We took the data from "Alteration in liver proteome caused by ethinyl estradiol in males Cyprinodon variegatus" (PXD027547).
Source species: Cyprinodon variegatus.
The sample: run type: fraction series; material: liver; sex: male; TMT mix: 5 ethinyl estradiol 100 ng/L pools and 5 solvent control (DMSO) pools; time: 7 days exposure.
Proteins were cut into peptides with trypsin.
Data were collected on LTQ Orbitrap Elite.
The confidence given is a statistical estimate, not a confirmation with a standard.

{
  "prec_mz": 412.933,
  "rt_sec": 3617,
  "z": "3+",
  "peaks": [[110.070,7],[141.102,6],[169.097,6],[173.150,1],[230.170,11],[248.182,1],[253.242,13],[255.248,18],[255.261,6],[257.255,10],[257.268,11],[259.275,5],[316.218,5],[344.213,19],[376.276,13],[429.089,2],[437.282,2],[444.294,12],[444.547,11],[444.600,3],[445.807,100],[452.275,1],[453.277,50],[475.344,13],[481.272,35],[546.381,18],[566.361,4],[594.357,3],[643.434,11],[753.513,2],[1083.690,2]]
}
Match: [+229.1629]-GGHLPAVK[+229.1629] (0.99)
Modifications: a TMT 6/10/11-plex tag on the N-terminus and a TMT 6/10/11-plex tag on K8
Molecular formula: C51[13C]8H99N13[15N]2O13
Calculated mass: 1235.7756 Da
Share of listed intensity explained: 50%
Bond coverage: 6 of 7
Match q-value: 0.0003
Protein match: Death-associated protein (A0A3Q2CCU6)
Organism: Cyprinodon variegatus
Annotated peaks: 453.277 [a3] | 481.272 [b3] | 344.213 [b2] | 546.381 [y3] | 475.344 [y2] | 376.276 [y1] | 230.170 [intact tag] | 643.434 [y4] | 110.070 [immonium H] | 141.102 [int PA-CO] | 169.097 [int PA] | 316.218 [a2] | 566.361 [a4] | 594.357 [b4]